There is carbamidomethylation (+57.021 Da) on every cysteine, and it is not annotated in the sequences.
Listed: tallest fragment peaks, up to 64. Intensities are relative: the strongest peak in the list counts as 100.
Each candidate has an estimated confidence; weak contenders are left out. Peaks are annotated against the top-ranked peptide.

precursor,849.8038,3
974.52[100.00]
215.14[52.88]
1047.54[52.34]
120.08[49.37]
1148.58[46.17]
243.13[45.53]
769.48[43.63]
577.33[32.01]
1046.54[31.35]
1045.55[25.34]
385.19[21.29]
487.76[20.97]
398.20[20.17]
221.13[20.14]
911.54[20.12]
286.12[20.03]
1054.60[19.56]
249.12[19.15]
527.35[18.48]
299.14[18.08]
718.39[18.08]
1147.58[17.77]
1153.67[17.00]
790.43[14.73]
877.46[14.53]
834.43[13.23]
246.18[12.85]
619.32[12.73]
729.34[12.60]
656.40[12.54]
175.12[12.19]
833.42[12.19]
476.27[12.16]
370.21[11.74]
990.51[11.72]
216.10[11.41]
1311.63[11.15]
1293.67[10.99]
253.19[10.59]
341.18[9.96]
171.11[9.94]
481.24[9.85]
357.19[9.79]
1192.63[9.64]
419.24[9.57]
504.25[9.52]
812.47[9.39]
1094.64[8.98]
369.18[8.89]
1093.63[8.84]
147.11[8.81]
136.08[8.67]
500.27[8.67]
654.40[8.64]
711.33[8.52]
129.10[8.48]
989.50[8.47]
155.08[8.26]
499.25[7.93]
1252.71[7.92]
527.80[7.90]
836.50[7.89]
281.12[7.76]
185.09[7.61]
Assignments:
* 147.11 = y1 +K
* 246.18 = y2 +V
* 476.27 = y4 +TE
* 577.33 = y5 +T
* 790.43 = y7 +NV
* 877.46 = y8 +S
* 974.52 = y9 +P
* 487.76 = y9²⁺
* 1045.55 = y10 +A
* 1192.63 = y11 +F
* 1293.67 = y12 +T
* 243.13 = b2 +IE
* 500.27 = b5 +TGV
* 129.10 = y1-H2O
* 215.14 = a2
* 281.12 = int PSN-H2O
* 299.14 = int PSN
* 398.20 = int PSNV
* 499.25 = int PSNVT
* 120.08 = immonium F
Possible identities:
* IETGVLK(+14.02)PGM(+15.99)VVTFAPSNVTTEVK	more likely than not

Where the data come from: Species sampled: Neurospora crassa. Sample details: strain: FGSC 2489; genotype: wild type; medium: Vogel's salts, pre-grown on 2% sucrose; treatment: D-galacturonic acid + L-rhamnose; dose: 1 mM each; time: 2 minute. The digesting enzyme was trypsin. For these measurements the instrument was Q Exactive.